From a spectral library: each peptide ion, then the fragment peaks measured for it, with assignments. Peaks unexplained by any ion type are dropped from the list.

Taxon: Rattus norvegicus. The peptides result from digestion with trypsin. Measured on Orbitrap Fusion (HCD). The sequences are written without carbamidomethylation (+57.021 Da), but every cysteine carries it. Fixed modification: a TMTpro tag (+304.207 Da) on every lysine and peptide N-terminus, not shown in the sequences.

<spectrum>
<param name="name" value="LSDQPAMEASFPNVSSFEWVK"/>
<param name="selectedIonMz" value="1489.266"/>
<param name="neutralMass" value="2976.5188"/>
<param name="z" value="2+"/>
<mz_array>620.357 451.319 748.415 418.298 550.388 305.214 736.467 390.303 916.505 505.330 720.421 212.103 311.171 1176.589 1047.545 865.509 845.468 1186.641 1496.806 1247.624 888.509 1012.577 1099.609 1334.657 398.203 500.217 429.180 1316.646 169.097 159.091 332.127 1464.718 300.137 120.081 602.346 1463.714 477.335 587.249 261.090 730.405 277.118 1019.549 487.319 1482.724 451.183 1481.727 632.304 458.239 485.236 1285.712 359.171 463.197 1453.727 364.150</mz_array>
<intensity_array>999 919 719 528 359 327 326 236 214 203 170 162 139 132 112 106 99 95 88 82 76 76 74 74 71 66 63 54 53 51 46 45 42 42 37 35 34 34 34 31 31 29 27 26 24 23 23 22 21 20 20 19 18 18</intensity_array>
<ion>"b3" "y1" "b4" "b1" "y2" "tag ion" "y3" "a1" "b6" "b2" "a4" "internal PN" "internal PNV" "b8" "b7" "y4" "b5" "y7" "y10" "b9" "a6" "y5" "y6" "b10" "internal PNVS" "internal PAMEA" "internal PAME" "b10-H2O" "internal PA" "imm W" "internal AME" "b11-H2O isotope" "internal PAM" "imm F" "b3-H2O" "b11-H2O" "a2" "internal PAMEAS" "internal ME" "b4-H2O" "internal FE" "a7" "b2-H2O" "b11 isotope" "internal SSFE" "b11" "internal PNVSSF" "internal FPNV" "internal PNVSS" "y8" "internal FPN" "internal FEW" "a11" "internal SFE"</ion>
</spectrum>
Confidence: high, 99%

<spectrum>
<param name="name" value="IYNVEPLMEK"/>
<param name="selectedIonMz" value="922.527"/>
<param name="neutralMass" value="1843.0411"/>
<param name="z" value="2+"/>
<mz_array>418.298 305.214 451.320 695.404 390.303 794.473 580.362 711.402 1050.581 766.477 1032.569 1426.753 211.144 183.149 136.076 278.114 471.227 1133.652 1264.693 1020.569 1149.650 562.352 667.409 1393.734 1263.693 913.523 342.184 1105.658 906.490 377.181 903.527 506.225 824.485</mz_array>
<intensity_array>999 643 575 503 495 301 248 247 135 128 96 73 70 64 58 58 56 55 50 49 48 47 42 40 39 39 38 32 32 31 29 26 24</intensity_array>
<ion>"b1" "tag ion" "y1" "b3" "a1" "b4" "y2" "y3" "y6" "a4" "y6-H2O" "y9" "internal PL" "internal PL-CO" "imm Y" "internal YN" "internal EPLM" "b7" "b8" "b6" "y7" "y2-H2O" "a3" "b9" "y8" "p-H2O++" "internal PLM" "a7" "b5-NH3" "internal YNV" "y5-H2O" "internal YNVE" "y4"</ion>
</spectrum>
Confidence: high, 99%

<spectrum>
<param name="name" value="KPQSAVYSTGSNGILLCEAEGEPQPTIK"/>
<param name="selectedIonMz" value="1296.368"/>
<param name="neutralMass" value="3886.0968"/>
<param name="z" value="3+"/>
<mz_array>762.504 451.320 737.516 987.615 943.516 610.386 226.119 1000.058 564.404 560.852 691.918 1056.600 735.434 305.214 857.984 1219.765 915.005 381.756 991.546 1120.696 665.451 361.117 1173.680 709.521 290.080 873.538 776.953 962.628 744.493 198.124 726.428 525.333 1382.828 494.311 814.468 905.999 369.262 481.817 1048.087 785.957 1049.660 934.509 490.160 1113.142 1302.721 991.052 403.165 274.122 805.464 474.202 1469.861 387.206 1104.629 890.561 537.303 934.630 199.108 1191.770 1373.758 872.552 1098.647 848.979 969.602</mz_array>
<intensity_array>999 552 505 461 367 218 189 174 154 135 128 116 115 96 86 83 78 71 69 64 64 59 57 57 52 49 44 43 43 42 40 40 37 37 36 36 35 34 33 33 30 30 30 27 27 24 24 23 23 23 22 21 20 20 18 17 17 17 17 17 16 16 16</intensity_array>
<ion>"y4" "y1" "b1" "y6" "b13++" "b6++" "internal PQ" "b14++" "y2" "b5++" "b7++" "b15++" "b8++" "tag ion" "b11++" "b6" "b12++" "y4++" "b14-NH3++" "b5" "y3" "internal CEA" "y8" "a1" "internal CE" "y5-NH3" "b9-H2O++" "b3" "y4-H2O" "internal PQ-CO" "b8-H2O++" "b4++" "b7" "y6++" "b10++" "b12-H2O++" "b1++" "b3++" "b15-NH3++" "b9++" "b4" "b13-H2O++" "internal CEAE" "b16++" "y9" "b14-H2O++" "internal LCE" "internal LC" "b10-H2O++" "internal LCEA" "b8" "internal LLC" "b16-NH3++" "y5" "internal PQPTI" "a3" "internal PT" "a6" "y10" "y5-H2O" "y7-H2O" "b11-H2O++" "y6-H2O"</ion>
</spectrum>
Confidence: high, 99%